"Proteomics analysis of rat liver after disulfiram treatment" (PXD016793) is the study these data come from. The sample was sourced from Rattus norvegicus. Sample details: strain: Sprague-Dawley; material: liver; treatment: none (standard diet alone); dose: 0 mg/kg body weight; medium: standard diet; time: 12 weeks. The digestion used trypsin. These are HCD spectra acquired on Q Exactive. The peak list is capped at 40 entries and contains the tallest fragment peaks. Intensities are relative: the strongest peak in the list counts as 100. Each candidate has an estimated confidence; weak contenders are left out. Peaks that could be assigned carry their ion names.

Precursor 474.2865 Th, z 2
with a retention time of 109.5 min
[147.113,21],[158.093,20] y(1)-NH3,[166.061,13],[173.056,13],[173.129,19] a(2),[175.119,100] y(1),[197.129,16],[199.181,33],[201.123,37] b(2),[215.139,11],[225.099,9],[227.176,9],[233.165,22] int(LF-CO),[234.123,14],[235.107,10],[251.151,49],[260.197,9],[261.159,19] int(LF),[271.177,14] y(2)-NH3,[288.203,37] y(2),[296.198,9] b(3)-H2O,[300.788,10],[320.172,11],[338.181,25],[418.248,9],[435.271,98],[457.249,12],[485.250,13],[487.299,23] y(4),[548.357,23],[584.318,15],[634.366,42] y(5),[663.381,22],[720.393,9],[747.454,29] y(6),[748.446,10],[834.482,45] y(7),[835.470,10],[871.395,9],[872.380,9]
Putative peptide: LSLFQAIR
ID confidence: confident
PTMs: none | Theoretical neutral mass: 946.5600 Da | Precursor mass error: -1.6 ppm | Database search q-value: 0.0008 | Residues whose order the peaks leave open: Q5-A6
Probably co-isolated: LHSFVGDDIFLR, 3+, precursor 473.59. Ions: 251.151 -> b(2); 338.181 -> b(3); 435.271 -> y(3); 485.250 -> b(4); 548.357 -> y(4); 584.318 -> b(5); 663.381 -> y(5); 871.395 -> b(8)